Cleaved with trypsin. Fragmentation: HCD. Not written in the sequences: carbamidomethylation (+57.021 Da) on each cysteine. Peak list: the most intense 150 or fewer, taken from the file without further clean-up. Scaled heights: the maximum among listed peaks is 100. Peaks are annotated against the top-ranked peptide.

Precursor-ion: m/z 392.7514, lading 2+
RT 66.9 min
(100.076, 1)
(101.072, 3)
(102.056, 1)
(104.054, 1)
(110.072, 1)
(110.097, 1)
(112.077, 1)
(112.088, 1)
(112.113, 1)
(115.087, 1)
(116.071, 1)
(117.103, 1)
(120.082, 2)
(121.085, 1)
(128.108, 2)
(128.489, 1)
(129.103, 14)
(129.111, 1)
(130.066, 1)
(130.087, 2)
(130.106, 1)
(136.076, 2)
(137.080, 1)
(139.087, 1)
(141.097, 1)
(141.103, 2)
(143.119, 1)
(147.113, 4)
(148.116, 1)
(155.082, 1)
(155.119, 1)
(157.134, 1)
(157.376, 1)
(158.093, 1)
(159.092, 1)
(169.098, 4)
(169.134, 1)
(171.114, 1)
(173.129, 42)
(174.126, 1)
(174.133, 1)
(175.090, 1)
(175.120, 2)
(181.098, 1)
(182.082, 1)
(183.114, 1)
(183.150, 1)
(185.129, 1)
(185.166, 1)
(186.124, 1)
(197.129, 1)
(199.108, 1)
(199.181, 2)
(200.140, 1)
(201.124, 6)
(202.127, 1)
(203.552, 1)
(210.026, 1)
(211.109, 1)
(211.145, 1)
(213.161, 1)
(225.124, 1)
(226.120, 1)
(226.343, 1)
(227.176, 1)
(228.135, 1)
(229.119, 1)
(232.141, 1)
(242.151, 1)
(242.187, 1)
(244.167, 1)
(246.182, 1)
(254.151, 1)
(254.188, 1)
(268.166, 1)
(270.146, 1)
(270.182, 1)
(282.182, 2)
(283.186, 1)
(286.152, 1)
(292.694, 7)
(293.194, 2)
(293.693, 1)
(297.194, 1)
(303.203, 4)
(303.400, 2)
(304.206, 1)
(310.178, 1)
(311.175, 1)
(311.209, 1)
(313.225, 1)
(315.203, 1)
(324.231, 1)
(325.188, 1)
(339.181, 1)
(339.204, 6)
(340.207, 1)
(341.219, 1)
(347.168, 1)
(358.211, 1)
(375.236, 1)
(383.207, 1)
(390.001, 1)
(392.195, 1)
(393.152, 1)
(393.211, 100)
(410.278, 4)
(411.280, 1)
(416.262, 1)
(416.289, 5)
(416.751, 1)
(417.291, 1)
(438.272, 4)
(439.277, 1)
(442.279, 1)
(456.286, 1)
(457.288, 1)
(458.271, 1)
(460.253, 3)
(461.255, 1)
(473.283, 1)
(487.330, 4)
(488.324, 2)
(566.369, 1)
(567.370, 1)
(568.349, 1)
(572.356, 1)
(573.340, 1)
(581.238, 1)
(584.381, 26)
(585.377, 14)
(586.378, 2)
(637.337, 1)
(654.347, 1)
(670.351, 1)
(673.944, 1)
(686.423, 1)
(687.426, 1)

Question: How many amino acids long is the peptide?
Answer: The peptide is 8 residues long.

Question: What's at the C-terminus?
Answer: The residue is lysine (K).

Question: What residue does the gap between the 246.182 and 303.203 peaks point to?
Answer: For a gap of 57.021, the match is glycine (G), with residue mass 57.021.

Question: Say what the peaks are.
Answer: 173.129 a2, 584.381 y6, 129.103 y1-H2O, 292.694 y6++, 201.124 b2, 339.204 int(PALG), 416.289 y4, 487.330 y5, 147.113 y1, 169.098 int(PA), 438.272 int(PALGV), 303.203 y3, 141.103 int(PA-CO), 293.194 y6++ isotope, 130.087 y1-NH3, 282.182 int(PAL), 174.133 a2 isotope, 246.182 y2, 340.207 int(PALG) isotope, 439.277 int(PALGV) isotope, 417.291 y4 isotope, 242.151 int(ALG), 341.219 int(ALGV), 183.114 b2-H2O, 244.167 y5++, 157.134 int(AL-CO), 270.182 a3, 268.166 int(VPA), 171.114 int(LG), 148.116 y1 isotope, 185.129 int(AL), 293.693 y6++ 2nd isotope, 197.129 int(VP), 202.127 b2 isotope, 283.186 int(PAL) isotope, 304.206 y3 isotope, 143.119 int(LG-CO), 169.134 int(VP-CO)

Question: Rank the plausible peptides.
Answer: TVPALGVK
Assignment confidence: 0.99
Could also be: n/a

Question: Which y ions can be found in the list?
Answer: y1, y2, y3, y4, y5 and y6.

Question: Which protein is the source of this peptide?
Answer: Cytochrome c oxidase subunit 2 (mt:CoII, P00408), residues 164 to 171; it is shared, with other genes numbering 2.

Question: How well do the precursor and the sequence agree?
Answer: The calculated value is m/z 392.7500, and the resulting error is +3.6 ppm.